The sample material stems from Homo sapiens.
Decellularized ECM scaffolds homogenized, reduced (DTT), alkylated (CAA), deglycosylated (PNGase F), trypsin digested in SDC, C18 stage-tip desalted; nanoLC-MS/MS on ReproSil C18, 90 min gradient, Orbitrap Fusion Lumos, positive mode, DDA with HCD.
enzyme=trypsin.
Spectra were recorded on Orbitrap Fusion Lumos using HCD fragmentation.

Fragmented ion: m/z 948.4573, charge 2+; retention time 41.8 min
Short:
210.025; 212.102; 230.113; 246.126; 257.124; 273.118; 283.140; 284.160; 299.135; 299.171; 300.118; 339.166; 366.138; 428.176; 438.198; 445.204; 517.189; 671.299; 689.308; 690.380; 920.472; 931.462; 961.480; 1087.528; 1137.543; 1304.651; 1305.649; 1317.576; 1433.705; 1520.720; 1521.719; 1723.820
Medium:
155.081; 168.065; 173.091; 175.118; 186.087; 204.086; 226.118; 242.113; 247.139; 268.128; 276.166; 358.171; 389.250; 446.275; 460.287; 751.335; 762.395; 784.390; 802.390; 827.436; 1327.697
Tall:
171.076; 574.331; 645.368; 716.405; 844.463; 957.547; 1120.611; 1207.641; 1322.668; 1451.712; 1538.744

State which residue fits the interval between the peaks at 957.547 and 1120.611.
The two peaks differ by 163.064; this matches tyrosine (Y), residue mass 163.063.

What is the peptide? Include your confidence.
TAGQSEDSYLQAANALTR [99%]

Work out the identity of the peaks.
| m/z | ion |
|---|---|
| 175.12 | y1 |
| 276.17 | y2 |
| 389.25 | y3 |
| 460.29 | y4 |
| 574.33 | y5 |
| 645.37 | y6 |
| 716.41 | y7 |
| 844.46 | y8 |
| 957.55 | y9 |
| 1120.61 | y10 |
| 1207.64 | y11 |
| 1322.67 | y12 |
| 1451.71 | y13 |
| 1538.74 | y14 |
| 1723.82 | y16 |
| 173.09 | b2 |
| 230.11 | b3 |
| 358.17 | b4 |
| 445.20 | b5 |
| 827.44 | y8-NH3 |
| 1304.65 | y12-H2O |
| 1305.65 | y12-NH3 |
| 1433.71 | y13-H2O |
| 1520.72 | y14-H2O |
| 1521.72 | y14-NH3 |
| 155.08 | b2-H2O |
| 212.10 | b3-H2O |
| 428.18 | b5-NH3 |
| 186.09 | int GQ |
| 257.12 | int AGQ |
| 273.12 | int GQS |
| 299.17 | int NAL |